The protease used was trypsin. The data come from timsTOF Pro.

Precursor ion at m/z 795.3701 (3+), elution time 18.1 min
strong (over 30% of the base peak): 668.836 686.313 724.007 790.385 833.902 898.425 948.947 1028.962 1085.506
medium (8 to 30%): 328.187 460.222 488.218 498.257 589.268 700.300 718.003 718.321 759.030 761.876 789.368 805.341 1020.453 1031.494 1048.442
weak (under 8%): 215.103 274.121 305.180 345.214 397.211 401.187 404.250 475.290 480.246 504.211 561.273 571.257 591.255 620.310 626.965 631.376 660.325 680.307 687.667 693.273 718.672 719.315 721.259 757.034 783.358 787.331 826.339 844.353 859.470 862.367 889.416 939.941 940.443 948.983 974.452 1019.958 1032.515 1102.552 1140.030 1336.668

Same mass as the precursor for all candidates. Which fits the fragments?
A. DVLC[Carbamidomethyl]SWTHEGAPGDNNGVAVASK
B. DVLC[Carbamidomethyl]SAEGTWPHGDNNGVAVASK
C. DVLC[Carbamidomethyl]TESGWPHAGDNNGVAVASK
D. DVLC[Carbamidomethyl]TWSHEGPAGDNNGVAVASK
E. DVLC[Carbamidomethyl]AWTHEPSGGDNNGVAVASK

C.

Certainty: 99%
Fragment assignments:
- y3, 305.180
- y4, 404.250
- y5, 475.290
- y7, 631.376
- y9, 859.470
- y12, 1102.552
- y13^2, 620.310
- y14, 1336.668
- y14^2, 668.836
- y15^2, 761.876
- y16^2, 790.385
- y17^2, 833.902
- y18^2, 898.425
- y19^2, 948.947
- y20^2, 1028.962
- y20^3, 686.313
- y21^2, 1085.506
- y21^3, 724.007
- y22^3, 757.034
- b2, 215.103
- b3, 328.187
- b4, 488.218
- b5, 589.268
- b7, 805.341
- b8, 862.367
- b9, 1048.442
- y14-NH3^2, 660.325
- y18-H2O^2, 889.416
- y19-H2O^2, 939.941
- y19-NH3^2, 940.443
- y20-H2O^2, 1019.958
- y20-NH3^2, 1020.453
- b5-H2O, 571.257
- b6-H2O, 700.300
- b7-H2O, 787.331
- b8-H2O, 844.353
- a4, 460.222
- a5, 561.273
- precursor-H2O^3, 789.368
- internal-LC[Carbamidomethyl], 274.121
- internal-LC[Carbamidomethyl]TE, 504.211